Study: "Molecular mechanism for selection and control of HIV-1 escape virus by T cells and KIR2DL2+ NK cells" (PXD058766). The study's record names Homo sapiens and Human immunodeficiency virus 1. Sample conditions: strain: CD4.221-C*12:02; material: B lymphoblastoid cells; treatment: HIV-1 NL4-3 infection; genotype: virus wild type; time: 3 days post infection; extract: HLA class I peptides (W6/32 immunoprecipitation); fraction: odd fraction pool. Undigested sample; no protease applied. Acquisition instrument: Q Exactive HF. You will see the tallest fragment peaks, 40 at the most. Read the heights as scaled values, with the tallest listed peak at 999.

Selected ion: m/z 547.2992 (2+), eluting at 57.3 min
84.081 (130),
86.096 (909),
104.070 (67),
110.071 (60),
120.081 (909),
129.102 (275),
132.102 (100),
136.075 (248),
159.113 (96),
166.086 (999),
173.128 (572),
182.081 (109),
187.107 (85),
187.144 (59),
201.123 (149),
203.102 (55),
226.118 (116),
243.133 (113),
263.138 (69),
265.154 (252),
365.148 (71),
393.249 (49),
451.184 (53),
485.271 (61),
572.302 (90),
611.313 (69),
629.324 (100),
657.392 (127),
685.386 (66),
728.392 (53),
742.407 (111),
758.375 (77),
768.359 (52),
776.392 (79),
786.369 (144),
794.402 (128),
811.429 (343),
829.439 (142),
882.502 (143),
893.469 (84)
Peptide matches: {"SIKENIGSVF": "very strong"}
Calculated mass: 1092.5815 Da
Bonds covered: 6 of 9
Species: Homo sapiens
Order not shown by the fragments: S1-I2, K3-N5
Assignments:
m/z 166.086: y1
m/z 86.096: immonium L/I
m/z 120.081: immonium F
m/z 173.128: a2
m/z 811.429: b8-18
m/z 265.154: y2
m/z 201.123: b2
m/z 829.439: b8
m/z 84.081: immonium K-17
m/z 657.392: a6
m/z 742.407: b7
m/z 159.113: int(SV-28)
m/z 572.302: b5
m/z 187.107: int(SV)
m/z 893.469: y8
m/z 685.386: b6
m/z 485.271: int(IKEN)